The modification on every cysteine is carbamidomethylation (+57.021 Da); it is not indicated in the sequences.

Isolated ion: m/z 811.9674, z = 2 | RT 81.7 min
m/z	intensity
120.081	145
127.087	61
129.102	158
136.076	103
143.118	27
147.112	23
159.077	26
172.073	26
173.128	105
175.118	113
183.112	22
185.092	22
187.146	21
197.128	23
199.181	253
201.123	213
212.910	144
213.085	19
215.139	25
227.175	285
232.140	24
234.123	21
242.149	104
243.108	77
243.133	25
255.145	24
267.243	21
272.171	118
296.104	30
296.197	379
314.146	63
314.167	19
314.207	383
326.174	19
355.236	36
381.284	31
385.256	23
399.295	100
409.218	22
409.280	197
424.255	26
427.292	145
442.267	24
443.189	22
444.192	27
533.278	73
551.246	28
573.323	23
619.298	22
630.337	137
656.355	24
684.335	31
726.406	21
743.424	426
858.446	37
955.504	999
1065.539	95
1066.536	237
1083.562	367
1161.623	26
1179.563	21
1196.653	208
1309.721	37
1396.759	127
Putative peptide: LISLIQPDIGGMLPR [very strong, 99%]
Modified residues: none | Error: -1.4 ppm | Stretches of unproven order: G11-M12
Assigned peaks: {"y9": 955.504, "y7": 743.424, "b3": 314.207, "b3-H2O": 296.197, "y10": 1083.562, "b2": 227.175, "a2": 199.181, "y10-NH3": 1066.536, "int. IS": 201.123, "y11": 1196.653, "b4-H2O": 409.280, "b4": 427.292, "y6": 630.337, "y13": 1396.759, "y2": 272.171, "y1": 175.118, "int. IS-CO": 173.128, "int. IQ": 242.149, "a4": 399.295, "y10-H2O": 1065.539, "y10-H2O^2": 533.278, "y8": 858.446, "y12": 1309.721, "int. LIQ": 355.236, "y2-NH3": 255.145, "int. SLIQ": 442.267, "y5": 573.323, "y3": 385.256, "int. IS-H2O": 183.112, "int. PD-CO": 185.092, "int. PD": 213.085}

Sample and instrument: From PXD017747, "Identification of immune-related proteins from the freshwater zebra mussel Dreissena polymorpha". The material is from Dreissena polymorpha. The protease here was trypsin. For these measurements the instrument was Q Exactive HF.